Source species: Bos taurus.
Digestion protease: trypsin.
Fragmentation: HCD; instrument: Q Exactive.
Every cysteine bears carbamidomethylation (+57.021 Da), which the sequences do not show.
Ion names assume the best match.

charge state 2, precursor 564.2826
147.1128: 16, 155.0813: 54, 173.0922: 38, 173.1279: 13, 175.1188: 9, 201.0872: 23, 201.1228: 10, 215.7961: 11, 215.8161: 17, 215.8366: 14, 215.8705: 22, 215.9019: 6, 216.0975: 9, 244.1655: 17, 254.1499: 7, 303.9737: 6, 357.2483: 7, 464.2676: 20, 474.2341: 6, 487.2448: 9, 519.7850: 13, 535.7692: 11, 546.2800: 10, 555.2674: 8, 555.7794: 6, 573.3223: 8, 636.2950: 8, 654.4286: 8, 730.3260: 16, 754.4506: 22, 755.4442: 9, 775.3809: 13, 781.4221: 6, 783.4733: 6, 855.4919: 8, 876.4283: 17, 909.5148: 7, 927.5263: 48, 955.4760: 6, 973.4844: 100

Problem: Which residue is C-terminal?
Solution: K (lysine).

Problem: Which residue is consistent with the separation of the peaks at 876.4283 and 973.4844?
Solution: That is a gap of 97.0561, so it matches proline (P) (residue mass 97.0528).

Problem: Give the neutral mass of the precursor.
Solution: Multiplying (m/z − 1.00728) by 2 gives a neutral mass of 1126.551 Da.

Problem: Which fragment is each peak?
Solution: y1 147.1128, b2 155.0813, y2 244.1655, y3 357.2483, y9++ 487.2448, y10++ 535.7692, y5 573.3223, y7 775.3809, y8 876.4283, y9-H2O 955.4760, y9 973.4844

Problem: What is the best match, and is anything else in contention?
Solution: GPPTSDSELPK, 99%

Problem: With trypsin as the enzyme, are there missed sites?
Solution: The peptide contains none.